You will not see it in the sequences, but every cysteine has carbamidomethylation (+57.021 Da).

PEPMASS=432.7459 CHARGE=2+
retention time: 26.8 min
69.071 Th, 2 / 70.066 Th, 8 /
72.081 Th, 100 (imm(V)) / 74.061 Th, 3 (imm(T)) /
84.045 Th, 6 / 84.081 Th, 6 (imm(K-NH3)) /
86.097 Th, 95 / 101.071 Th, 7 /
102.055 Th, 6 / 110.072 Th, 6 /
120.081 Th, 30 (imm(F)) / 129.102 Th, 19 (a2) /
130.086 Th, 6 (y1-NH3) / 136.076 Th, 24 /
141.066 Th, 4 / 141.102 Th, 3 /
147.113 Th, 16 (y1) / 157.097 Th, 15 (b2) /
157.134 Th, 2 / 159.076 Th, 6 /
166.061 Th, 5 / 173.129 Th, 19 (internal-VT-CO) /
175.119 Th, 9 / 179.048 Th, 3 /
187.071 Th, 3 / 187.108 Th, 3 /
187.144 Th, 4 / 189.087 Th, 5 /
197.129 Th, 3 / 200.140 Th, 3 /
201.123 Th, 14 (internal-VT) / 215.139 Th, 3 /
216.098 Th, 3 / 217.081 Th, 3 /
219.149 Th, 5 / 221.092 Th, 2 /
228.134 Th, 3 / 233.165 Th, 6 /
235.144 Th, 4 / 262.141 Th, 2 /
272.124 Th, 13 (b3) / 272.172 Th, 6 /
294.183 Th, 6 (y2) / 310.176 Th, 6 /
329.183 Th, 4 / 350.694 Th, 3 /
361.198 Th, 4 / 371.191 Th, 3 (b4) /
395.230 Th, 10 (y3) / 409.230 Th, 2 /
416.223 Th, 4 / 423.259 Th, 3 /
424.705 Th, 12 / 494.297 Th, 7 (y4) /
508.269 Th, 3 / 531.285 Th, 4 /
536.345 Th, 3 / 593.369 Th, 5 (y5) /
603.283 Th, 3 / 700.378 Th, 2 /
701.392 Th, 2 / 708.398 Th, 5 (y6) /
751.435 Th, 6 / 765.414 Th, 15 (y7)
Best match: VGDVVTFK, confident
Mods: none; Precursor mass error: +2.3 ppm; Bond coverage: 7 of 7; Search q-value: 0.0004; Observed mass: 863.477 Da

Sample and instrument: Taxon: Psylliodes chrysocephalus. Sample conditions: material: whole body, adult females (pool of 4). Protein digestion was performed with trypsin. Which instrument and fragmentation? Q Exactive and HCD.